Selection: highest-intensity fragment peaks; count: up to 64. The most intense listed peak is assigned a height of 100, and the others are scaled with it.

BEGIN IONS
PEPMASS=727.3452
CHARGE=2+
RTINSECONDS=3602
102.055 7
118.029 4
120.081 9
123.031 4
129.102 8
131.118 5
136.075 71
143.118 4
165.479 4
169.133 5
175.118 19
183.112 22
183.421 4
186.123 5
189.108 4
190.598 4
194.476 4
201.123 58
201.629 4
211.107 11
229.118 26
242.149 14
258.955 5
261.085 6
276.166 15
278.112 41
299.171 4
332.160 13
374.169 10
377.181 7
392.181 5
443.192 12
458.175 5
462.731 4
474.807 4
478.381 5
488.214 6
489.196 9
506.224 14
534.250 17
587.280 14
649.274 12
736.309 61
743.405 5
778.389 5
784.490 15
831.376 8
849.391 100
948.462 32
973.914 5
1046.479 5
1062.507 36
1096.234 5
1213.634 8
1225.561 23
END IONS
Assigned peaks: 102.055 a(1), 136.075 imm(Y), 175.118 y(1), 201.123 a(2), 211.107 b(2)-H2O, 229.118 b(2), 276.166 y(2), 278.112 YN internal, 374.169 b(3)-H2O, 377.181 VYN internal, 392.181 b(3), 488.214 b(4)-H2O, 489.196 b(4)-NH3, 506.224 b(4), 534.250 y(4), 587.280 b(5)-H2O, 649.274 y(5), 736.309 y(6), 831.376 y(7)-H2O, 849.391 y(7), 948.462 y(8), 1062.507 y(9), 1225.561 y(10)
Candidates, best first: {"EVYNVLSDEETR": "99%"}
PTMs: none
Chemical formula: C61H96N16O25
Calculated mass: 1452.6733 Da
Mass error: +1.8 ppm
Explained intensity: 74%
Backbone bonds with an ion: 9 of 11
Measured neutral mass: 1452.676 Da
Order taken from the database: E1-V2

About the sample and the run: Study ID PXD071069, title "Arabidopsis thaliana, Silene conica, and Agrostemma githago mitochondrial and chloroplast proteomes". Experimental condition: organism: Arabidopsis thaliana; strain: Col-0; material: purified chloroplasts from rosette leaves; time: about 9 weeks after sowing; medium: potting mix, short day (10 h light); extract: PreOmics iST lysis, S-trap tryptic digest. The protein sample was treated with trypsin for digestion. The mass spectrometer used was Q Exactive HF, with HCD as the fragmentation method.